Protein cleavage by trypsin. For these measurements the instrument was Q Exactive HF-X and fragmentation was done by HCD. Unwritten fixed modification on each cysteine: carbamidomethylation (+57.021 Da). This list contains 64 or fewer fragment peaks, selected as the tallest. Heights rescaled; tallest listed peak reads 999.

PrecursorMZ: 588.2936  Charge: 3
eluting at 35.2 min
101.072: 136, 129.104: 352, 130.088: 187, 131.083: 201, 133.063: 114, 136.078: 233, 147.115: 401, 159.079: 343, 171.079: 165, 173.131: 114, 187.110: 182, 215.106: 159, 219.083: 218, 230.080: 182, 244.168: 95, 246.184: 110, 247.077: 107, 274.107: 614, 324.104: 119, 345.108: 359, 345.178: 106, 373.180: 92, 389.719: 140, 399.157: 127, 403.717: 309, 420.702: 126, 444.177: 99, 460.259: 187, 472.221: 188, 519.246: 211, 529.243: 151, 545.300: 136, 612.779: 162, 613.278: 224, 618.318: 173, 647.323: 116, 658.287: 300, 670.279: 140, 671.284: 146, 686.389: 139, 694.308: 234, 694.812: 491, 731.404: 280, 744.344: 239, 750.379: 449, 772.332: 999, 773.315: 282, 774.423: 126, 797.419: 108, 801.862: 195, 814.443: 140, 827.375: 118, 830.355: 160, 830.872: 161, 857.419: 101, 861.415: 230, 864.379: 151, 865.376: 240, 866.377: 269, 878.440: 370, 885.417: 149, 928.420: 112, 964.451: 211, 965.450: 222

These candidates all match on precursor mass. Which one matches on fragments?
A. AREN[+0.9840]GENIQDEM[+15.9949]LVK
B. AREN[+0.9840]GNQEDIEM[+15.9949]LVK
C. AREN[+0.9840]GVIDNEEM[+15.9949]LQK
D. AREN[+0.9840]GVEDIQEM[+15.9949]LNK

A = AREN[+0.9840]GENIQDEM[+15.9949]LVK.

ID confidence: 0.85
Assignments: {"147.115": "y1", "246.184": "y2", "750.379": "y6", "878.440": "y7", "472.221": "b4", "529.243": "b5", "658.287": "b6", "772.332": "b7", "885.417": "b8", "129.104": "y1-18", "130.088": "y1-17", "618.318": "y5-17", "814.443": "y7-64", "861.415": "y7-17", "857.419": "a8", "101.072": "Imm-Q"}